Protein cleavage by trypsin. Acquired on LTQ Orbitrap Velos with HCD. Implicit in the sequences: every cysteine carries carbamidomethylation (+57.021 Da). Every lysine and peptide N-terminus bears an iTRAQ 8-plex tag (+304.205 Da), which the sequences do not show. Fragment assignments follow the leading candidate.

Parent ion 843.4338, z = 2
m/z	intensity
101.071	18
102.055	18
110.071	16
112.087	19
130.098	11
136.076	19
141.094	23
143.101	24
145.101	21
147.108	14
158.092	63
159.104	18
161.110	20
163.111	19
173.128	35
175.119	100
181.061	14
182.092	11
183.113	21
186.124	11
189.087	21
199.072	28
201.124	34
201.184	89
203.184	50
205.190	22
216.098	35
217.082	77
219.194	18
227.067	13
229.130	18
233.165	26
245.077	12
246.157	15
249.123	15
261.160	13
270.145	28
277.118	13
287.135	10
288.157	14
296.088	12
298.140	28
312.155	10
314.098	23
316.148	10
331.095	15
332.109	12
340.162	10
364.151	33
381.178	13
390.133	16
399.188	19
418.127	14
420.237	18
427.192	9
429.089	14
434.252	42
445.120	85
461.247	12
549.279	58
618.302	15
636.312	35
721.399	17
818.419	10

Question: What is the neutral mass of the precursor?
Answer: Neutral mass = 2 × (m/z − 1.00728) = 1684.853 Da.

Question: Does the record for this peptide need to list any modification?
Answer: Modifications to report: none.

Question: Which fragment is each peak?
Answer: [(175.119, "y1+ +R"), (246.157, "y2+ +A"), (461.247, "y4+ +SQ"), (721.399, "y6+ +FL"), (434.252, "b1+ +E"), (549.279, "b2+ +D"), (636.312, "b3+ +S"), (158.092, "y1-NH3+"), (229.130, "y2-NH3+"), (618.302, "b3-H2O+"), (818.419, "b5-H2O+"), (270.145, "internal-SIS-H2O"), (287.135, "internal-SQA"), (288.157, "internal-SIS"), (298.140, "internal-DSI-H2O"), (316.148, "internal-DSI"), (364.151, "internal-SEF"), (101.071, "Imm-Q"), (102.055, "Imm-E"), (112.087, "Imm-R-NH3")]

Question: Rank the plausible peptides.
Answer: EDSISEFLSQAR (99%)

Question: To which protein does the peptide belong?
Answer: G patch domain containing 1 (Gpatch1, A0ABK0L2T3, Rattus norvegicus), residues 693 to 704.

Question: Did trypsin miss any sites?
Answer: No missed cleavages.

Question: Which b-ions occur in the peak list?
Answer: b1, b2 and b3.